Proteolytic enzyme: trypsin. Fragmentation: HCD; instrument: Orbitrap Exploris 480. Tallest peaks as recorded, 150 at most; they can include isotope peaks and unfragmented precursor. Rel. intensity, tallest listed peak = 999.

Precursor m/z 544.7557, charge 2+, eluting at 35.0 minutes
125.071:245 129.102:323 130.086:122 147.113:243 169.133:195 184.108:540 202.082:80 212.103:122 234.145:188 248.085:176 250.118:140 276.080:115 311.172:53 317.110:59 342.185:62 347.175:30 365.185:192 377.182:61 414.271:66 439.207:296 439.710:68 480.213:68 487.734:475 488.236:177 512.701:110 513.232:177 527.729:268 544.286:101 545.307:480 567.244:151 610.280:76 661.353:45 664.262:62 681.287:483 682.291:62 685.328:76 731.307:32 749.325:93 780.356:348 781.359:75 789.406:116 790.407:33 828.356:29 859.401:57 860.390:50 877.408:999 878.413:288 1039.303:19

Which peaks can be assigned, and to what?
147.11 y1, 234.15 y2, 365.19 y3, 480.21 y4, 567.24 y5, 681.29 y6, 780.36 y7, 877.41 y8, 439.21 y8(2+), 487.73 y9(2+), 212.10 b2, 129.10 y1-H2O, 130.09 y1-NH3, 347.18 y3-H2O, 664.26 y6-NH3, 859.40 y8-H2O, 184.11 a2, 202.08 NS internal, 311.17 PVN internal, 317.11 NSD internal, 513.23 PVNSD internal, 610.28 PPVNSD internal, 439.71 y8(2+) 13C, 488.24 y9(2+) 13C, 682.29 y6 13C, 781.36 y7 13C, 878.41 y8 13C

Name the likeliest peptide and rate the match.
NPPVNSDMSK, near certain, 99%